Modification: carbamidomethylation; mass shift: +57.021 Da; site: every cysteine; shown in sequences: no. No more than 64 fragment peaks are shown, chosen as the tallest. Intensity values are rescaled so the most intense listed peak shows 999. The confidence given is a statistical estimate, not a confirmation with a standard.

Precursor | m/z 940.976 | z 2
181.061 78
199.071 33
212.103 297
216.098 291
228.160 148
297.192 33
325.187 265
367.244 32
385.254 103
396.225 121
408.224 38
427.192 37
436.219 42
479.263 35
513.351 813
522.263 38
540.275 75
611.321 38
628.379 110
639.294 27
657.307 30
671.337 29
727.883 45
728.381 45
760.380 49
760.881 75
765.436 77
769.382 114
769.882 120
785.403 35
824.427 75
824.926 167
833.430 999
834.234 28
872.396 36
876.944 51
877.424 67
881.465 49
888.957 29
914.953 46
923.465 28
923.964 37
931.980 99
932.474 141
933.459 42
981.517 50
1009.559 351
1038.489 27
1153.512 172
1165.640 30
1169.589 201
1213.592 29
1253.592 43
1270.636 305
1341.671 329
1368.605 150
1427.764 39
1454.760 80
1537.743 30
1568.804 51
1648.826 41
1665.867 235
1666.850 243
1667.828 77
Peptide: SQPNLATCPFHDPLRK, probability 99%
PTMs: only the fixed ones | Molecular formula: C82H129N25O24S | Calculated monoisotopic mass: 1879.9363 Da | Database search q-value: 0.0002 | Taxon: Equus caballus | Residues whose order the peaks leave open: S1-Q2, P9-F10, P13-K16
Assigned peaks:
513.351	y4+
628.379	y5+
765.436	y6+
1009.559	y8+
1169.589	y9+
1270.636	y10+
1341.671	y11+
671.337	y11++
1454.760	y12+
727.883	y12++
1568.804	y13+
1665.867	y14+
833.430	y14++
216.098	b2+
427.192	b4+
540.275	b5+
611.321	b6+
872.396	b8+
1368.605	b12+
1648.826	y14-NH3+
824.427	y14-H2O++
824.926	y14-NH3++
199.071	b2-NH3+
522.263	b5-H2O+
931.980	precursor-H2O++
212.103	int PN
325.187	int PNL
367.244	int PLR
396.225	int PNLA
657.307	int PNLATC
728.381	y12++ isotope
932.474	precursor-H2O++ isotope

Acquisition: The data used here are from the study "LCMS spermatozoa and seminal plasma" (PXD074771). Sample organism: Equus caballus. The sample: material: spermatozoa (semen pellet). Digestion was done with trypsin. Spectra were acquired by HCD fragmentation; the instrument was Q Exactive HF.